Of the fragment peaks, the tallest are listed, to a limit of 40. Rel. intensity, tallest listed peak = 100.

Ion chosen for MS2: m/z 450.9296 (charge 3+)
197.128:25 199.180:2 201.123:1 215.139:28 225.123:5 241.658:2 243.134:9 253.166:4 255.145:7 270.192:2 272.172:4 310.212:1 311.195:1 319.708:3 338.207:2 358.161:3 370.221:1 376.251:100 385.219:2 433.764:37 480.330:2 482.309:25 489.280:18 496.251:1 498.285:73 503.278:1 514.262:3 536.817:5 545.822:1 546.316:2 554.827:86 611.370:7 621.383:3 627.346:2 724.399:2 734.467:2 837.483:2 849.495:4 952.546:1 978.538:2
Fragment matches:
a2+: 215.14
b2-H2O+: 225.12
y4++: 241.66
b2+: 243.13
y2-NH3+: 255.15
internal-LR: 270.19
y2+: 272.17
y5-NH3++: 311.20
y5++: 319.71
b3-H2O+: 338.21
internal-LED: 358.16
y9+++: 370.22
y6++: 376.25
internal-DLR: 385.22
y7++: 433.76
internal-LRPL: 480.33
y4+: 482.31
y8-H2O++: 489.28
y8++: 498.29
internal-EDLR: 514.26
y9-H2O++: 545.82
y9-NH3++: 546.32
y9++: 554.83
y10++: 611.37
y5-NH3+: 621.38
y6-NH3+: 734.47
y7-NH3+: 849.50
y8-NH3+: 978.54
First choice: ELLEDLRPLPR, 99%
Mods: none
Monoisotopic mass: 1349.7667 Da
Precursor mass error: +0.2 ppm
Matched intensity: 90%
Organism: Chaetomium thermophilum
Neutral mass: 1349.767 Da
Residues whose order the peaks leave open: P8-L9, P10-R11

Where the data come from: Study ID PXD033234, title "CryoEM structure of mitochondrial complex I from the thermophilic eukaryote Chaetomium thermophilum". Sample origin: Thermochaetoides thermophila. Digest: trypsin. The mass spectrometer used was Orbitrap Fusion Lumos, with HCD as the fragmentation method.